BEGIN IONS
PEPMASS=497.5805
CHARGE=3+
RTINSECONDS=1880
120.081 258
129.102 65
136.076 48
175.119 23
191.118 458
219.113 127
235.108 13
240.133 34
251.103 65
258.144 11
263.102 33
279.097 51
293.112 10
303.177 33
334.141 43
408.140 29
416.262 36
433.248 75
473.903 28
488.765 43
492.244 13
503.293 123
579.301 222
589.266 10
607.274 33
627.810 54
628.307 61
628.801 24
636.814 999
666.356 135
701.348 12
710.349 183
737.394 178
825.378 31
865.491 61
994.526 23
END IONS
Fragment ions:
- 175.119: y1+ +R
- 303.177: y2+ +Q
- 416.262: y3+ +L
- 503.293: y4+ +S
- 666.356: y5+ +Y
- 737.394: y6+ +A
- 865.491: y7+ +K
- 433.248: y7++
- 994.526: y8+ +E
- 579.301: y9++ +Y
- 636.814: y10++ +D
- 710.349: y11++ +F
- 473.903: y11+++
- 219.113: b2+ +AF
- 334.141: b3+ +D
- 825.378: b7+
- 488.765: y8-H2O++
- 627.810: y10-H2O++
- 628.307: y10-NH3++
- 701.348: y11-H2O++
- 191.118: a2+
- 235.108: int AY
- 240.133: int EK-H2O
- 251.103: int YS
- 258.144: int EK
- 263.102: int FD
- 279.097: int DY
- 293.112: int YE
- 408.140: int DYE
- 492.244: int YEKA
- 120.081: Imm-F
- 136.076: Imm-Y
Leading candidate: AFDYEKAYSLQR
Match confidence: 0.99
Theoretical neutral mass: 1489.7201 Da

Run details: Fragmented using HCD. The peptides are synthetic standards.